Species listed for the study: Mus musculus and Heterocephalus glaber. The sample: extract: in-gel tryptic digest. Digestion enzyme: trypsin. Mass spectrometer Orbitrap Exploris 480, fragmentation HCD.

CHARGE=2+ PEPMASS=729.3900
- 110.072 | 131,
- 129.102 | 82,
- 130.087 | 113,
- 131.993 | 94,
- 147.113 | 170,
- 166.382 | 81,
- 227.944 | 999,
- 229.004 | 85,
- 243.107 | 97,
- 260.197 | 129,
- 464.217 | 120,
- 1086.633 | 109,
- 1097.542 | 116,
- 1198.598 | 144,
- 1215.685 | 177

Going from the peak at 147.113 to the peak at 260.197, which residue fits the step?
The gap is 113.084, which matches leucine or isoleucine (L/I), residue mass 113.084.

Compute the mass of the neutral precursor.
(m/z − 1.00728) × 2 = 1456.765 Da.

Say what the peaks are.
147.11 -> y1 +K, 260.20 -> y2 +L, 1086.63 -> y10, 1215.69 -> y11 +E, 243.11 -> b2 +NQ, 464.22 -> b8(2+), 1097.54 -> b10 +VA, 1198.60 -> b11 +T, 129.10 -> y1-H2O, 130.09 -> y1-NH3

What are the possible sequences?
NQENVDRAVATLK
Match confidence: near certain, 99%
Lower-ranked matches: none

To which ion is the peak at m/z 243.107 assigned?
Identity of m/z 243.107: b2 - the first 2 residues (NQ), charge 1+.